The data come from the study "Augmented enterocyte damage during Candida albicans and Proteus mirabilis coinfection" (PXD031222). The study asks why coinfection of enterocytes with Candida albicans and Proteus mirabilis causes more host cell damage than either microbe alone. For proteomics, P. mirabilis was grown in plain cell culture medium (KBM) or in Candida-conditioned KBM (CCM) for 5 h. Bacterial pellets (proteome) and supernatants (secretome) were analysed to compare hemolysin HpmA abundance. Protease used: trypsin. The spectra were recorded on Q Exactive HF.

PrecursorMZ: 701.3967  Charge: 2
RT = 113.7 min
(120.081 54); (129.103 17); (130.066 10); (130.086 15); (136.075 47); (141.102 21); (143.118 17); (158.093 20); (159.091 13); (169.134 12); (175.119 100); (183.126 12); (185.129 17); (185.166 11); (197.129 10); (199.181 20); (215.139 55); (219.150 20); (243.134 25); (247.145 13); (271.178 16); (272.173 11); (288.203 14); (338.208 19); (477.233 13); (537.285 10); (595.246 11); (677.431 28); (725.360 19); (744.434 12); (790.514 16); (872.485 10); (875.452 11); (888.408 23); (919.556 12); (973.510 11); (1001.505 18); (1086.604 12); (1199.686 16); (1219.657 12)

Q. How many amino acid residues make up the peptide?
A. It has 11 residues.

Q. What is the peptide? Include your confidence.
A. [Delta:H(2)C(2)]-RGNEEIYLLLR
Posterior probability: 0.90

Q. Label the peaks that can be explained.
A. Y immonium (136.08), y1-NH3 (158.09), y1 (175.12), b1 (183.13), internal EI-CO (215.14), internal EI (243.13), y2-NH3 (271.18), y2 (288.20), b5-NH3 (595.25), y5 (677.43), b6 (725.36), y6 (790.51), b7 (888.41), y7 (919.56), a8 (973.51), b8 (1001.51), y10 (1219.66)

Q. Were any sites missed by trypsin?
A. 1 missed, following R1.

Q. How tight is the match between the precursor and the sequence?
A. Error in ppm: +0.9 (calculated m/z 701.3961).